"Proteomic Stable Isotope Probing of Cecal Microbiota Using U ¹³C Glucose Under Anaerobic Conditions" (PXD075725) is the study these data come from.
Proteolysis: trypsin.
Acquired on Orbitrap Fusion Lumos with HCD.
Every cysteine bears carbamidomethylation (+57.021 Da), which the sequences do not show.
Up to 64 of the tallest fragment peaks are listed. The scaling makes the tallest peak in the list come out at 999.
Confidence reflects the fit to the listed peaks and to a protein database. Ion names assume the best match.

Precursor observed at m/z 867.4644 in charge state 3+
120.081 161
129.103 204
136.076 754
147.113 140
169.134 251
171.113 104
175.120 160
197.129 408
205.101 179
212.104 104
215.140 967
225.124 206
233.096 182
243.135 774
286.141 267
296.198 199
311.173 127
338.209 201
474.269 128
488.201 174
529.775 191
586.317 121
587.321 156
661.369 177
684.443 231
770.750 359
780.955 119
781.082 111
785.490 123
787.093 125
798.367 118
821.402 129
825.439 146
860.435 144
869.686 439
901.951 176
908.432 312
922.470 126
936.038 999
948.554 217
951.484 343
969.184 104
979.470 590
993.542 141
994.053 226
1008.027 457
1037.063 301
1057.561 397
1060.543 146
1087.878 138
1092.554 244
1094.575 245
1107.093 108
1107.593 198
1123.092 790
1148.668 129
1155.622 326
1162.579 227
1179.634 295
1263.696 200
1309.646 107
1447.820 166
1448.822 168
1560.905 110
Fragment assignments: {"936.038": "y17^2+", "215.140": "a2", "1123.092": "y21^2+", "243.135": "b2", "136.076": "Y immonium", "197.129": "int(PV)", "1037.063": "y19^2+", "1179.634": "y22^2+", "286.141": "int(LGD)", "169.134": "int(PV-CO)", "1094.575": "y20^2+", "684.443": "y6", "948.554": "y8", "225.124": "b2-H2O", "129.103": "y1-H2O", "338.209": "b3-H2O", "1263.696": "y11", "1448.822": "y13 iso1", "1447.820": "y13", "147.113": "y1", "1148.668": "y10", "311.173": "int(PNV)", "785.490": "y7", "780.955": "y14^2+", "1560.905": "y14", "171.113": "int(LG)", "212.104": "int(PN)"}
Sequence: ELLGDSDPNVIAIDSIYTPVKNVK - very strong
Mods: none; Formula: C116H190N28O39; Monoisotopic mass: 2599.3745 Da; Intensity explained: 53%; Residues the ladder does not order: E1-L2, S6-D7, P8-V10, A12-I13, S15-I16, P19-V23